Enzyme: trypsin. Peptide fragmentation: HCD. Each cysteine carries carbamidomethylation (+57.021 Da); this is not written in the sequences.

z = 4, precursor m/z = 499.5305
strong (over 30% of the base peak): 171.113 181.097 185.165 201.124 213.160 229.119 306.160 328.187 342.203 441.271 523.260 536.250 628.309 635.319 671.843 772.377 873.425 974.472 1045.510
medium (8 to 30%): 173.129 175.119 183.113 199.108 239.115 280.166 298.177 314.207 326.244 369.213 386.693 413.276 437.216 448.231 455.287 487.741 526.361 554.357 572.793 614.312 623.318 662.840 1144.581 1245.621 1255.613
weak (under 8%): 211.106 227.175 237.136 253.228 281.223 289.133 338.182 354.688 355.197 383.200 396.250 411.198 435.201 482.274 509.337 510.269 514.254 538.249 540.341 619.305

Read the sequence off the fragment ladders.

For precursor m/z 499.5305 and charge 4+: neutral mass 1994.093 Da.

The y-ion series, read from the C-terminus, with a start of 19.018 (water plus a proton):
y1 175.119: +156.101 = R
y2 306.160: +131.041 = M
y3 435.201: +129.041 = E
y4 536.250: +101.049 = T
y5 635.319: +99.069 = V
y6 772.377: +137.058 = H
y7 873.425: +101.048 = T
y8 974.472: +101.047 = T
y9 1045.510: +71.038 = A
y10 1144.581: +99.071 = V
y11 1245.621: +101.040 = T
Final y -> MH+: 749.48 = residues left unassigned

b series, N-terminal residue first, counted from a proton (1.007):
b2 213.160: +212.153 = a gap consistent with L/I + V
b3 326.244: +113.084 = L/I
b4 441.271: +115.027 = D
b5 554.357: +113.086 = L/I

Joining the ladders at b 554.357 and y 1245.621: 196.13 = a gap consistent with P + V

These steps get as far as <212.153>LDL<196.13>TVATTHVTEMR, leaving the gaps open. L stands for leucine or isoleucine, which have the same mass.

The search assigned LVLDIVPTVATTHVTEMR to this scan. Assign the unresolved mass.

212.153: LV, 212.152 by calculation
196.13: VP, 196.121 by calculation
Total: 1994.087 Da calculated, 1994.093 Da from the precursor.

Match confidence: 99%
Annotated peaks: y1 = 175.119 | y2 = 306.160 | y3 = 435.201 | y4 = 536.250 | y5 = 635.319 | y6 = 772.377 | y6(2+) = 386.693 | y7 = 873.425 | y7(2+) = 437.216 | y8 = 974.472 | y8(2+) = 487.741 | y9 = 1045.510 | y9(2+) = 523.260 | y10 = 1144.581 | y10(2+) = 572.793 | y11 = 1245.621 | y11(2+) = 623.318 | y12(2+) = 671.843 | y12(3+) = 448.231 | b2 = 213.160 | b3 = 326.244 | b4 = 441.271 | b5 = 554.357 | y2-NH3 = 289.133 | y9-H2O(2+) = 514.254 | y11-H2O(2+) = 614.312 | y12-H2O(2+) = 662.840 | a2 = 185.165 | a4 = 413.276 | a5 = 526.361 | int VA = 171.113 | int TV-CO = 173.129 | int PT-H2O = 181.097 | int TV-H2O = 183.113 | int PT = 199.108 | int TV = 201.124 | int LD = 229.119 | int HV = 237.136 | int TH = 239.115 | int VPT-H2O = 280.166 | int VPT = 298.177 | int VLD = 328.187 | int THV = 338.182 | int LDI = 342.203 | int PTVA = 369.213 | int ATTH = 411.198